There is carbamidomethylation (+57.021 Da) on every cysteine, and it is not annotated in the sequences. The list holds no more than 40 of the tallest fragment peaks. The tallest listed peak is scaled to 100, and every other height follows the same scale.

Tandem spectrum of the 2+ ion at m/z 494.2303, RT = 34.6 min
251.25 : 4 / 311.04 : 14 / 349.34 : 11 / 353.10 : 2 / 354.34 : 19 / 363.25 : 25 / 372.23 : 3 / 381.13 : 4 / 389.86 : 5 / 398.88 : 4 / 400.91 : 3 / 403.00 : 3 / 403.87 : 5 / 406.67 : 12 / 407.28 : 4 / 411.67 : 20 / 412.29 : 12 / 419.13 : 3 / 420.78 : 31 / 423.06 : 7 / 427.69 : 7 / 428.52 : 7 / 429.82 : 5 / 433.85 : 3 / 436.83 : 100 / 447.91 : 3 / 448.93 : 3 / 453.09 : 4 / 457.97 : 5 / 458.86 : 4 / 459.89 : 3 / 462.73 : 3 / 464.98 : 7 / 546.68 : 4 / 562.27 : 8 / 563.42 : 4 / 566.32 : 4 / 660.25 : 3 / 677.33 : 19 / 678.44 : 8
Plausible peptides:
#1 DYRNKYE 0.95
PTMs: none; Elemental formula: C43H62N12O15; Calculated monoisotopic mass: 986.4458 Da; Mass error: +0.3 ppm; Matched intensity: 47%; Backbone bonds with an ion: 3 of 6; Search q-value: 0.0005; Protein: Keratin, type II cytoskeletal 1 (KRT1, P04264)
Fragment assignments: y2 (311.04), y6 2+ (436.83), b5 (677.33), b6 2+ (420.78), b5-NH3 (660.25), a2 (251.25), a3 (407.28), b5 isotope (678.44)

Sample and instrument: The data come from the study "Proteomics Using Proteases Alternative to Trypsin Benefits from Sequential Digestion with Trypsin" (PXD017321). Origin (species): Schizosaccharomyces pombe OY26. Recorded for this sample: strain: oy26; material: whole cell lysate; extract: in-gel digest with AspN. Digest: Asp-N. Peptides were fragmented with CID and the spectra were recorded on LTQ Orbitrap Elite. Low-resolution MS/MS; allow 0.5 m/z on fragment masses.